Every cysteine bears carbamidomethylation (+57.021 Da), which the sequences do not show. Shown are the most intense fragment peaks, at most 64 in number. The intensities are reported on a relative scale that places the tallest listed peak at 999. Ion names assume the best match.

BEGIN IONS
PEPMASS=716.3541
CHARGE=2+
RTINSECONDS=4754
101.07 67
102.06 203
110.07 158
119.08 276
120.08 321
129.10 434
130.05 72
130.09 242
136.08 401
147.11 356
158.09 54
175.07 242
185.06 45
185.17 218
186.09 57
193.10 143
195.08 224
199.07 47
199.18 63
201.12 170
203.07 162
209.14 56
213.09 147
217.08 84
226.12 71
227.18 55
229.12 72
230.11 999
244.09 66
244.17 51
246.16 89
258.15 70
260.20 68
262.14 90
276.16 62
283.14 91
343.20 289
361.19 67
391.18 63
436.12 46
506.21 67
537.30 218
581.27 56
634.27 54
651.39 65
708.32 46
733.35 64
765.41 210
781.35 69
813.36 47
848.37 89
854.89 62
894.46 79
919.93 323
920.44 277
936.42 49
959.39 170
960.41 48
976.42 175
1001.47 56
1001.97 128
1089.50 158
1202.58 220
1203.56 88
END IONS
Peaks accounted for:
- y_1 +K, 147.11
- y_2 +N(+0.98), 262.14
- y_3 +E, 391.18
- y_4 +D, 506.21
- y_5 +Q, 634.27
- y_6 +V, 733.35
- y_7 +D, 848.37
- y_8 +Q, 976.42
- y_9 +L, 1089.50
- y_10 +L, 1202.58
- b_2 +TQ, 230.11
- b_3 +L, 343.20
- y_1-H2O, 129.10
- y_1-NH3, 130.09
- y_8-NH3, 959.39
- b_2-NH3, 213.09
- Q immonium, 101.07
- E immonium, 102.06
First choice: TQLLQDVQDEN(+0.98)K
How sure: 0.99
Mods: deamidation on N11
Monoisotopic mass: 1430.6889 Da
Error: +3.3 ppm
Bonds covered: 10 of 11
Species: Homo sapiens

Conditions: Sample organism: Homo sapiens. Proteolysis was carried out with trypsin. MS/MS fragmentation: HCD.